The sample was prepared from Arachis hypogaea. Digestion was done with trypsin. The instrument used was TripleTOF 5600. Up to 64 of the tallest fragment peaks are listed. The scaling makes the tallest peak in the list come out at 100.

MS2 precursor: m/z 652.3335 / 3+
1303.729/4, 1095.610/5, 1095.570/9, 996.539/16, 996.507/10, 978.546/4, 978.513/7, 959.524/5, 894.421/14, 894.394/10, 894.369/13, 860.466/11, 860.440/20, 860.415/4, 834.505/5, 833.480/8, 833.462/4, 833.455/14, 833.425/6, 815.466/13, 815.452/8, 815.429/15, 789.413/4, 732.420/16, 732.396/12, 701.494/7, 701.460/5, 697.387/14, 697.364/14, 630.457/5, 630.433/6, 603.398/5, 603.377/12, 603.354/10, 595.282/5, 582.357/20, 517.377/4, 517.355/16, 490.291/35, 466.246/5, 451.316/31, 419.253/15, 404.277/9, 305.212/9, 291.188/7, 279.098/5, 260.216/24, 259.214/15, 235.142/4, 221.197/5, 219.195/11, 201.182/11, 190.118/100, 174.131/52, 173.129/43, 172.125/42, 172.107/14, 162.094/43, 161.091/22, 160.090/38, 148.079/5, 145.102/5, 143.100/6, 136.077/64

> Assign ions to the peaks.
136.08 immonium Y | 305.21 whole tag | 419.25 b1 | 451.32 y1 | 490.29 b2 | 582.36 y2 | 603.38 b3 | 697.39 y3 | 732.42 b4 | 815.45 b5-H2O | 833.46 b5 | 860.44 y4 | 959.52 y5 | 978.51 b6-H2O | 996.54 b6 | 1095.61 b7

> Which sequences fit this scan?
#1 [iTRAQ8plex]-NALETYVYN[Deamidated]MK[iTRAQ8plex] [0.99]

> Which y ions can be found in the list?
y1, y2, y3, y4 and y5.

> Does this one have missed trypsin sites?
No.

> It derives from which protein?
Luminal-binding protein (Ahy_B03g064609, A0A444ZZY1), residues 571 to 581; the same sequence is also encoded elsewhere (other genes: 3).

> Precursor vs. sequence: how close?
Calculation gives m/z 652.3517, hence an error of -27.8 ppm.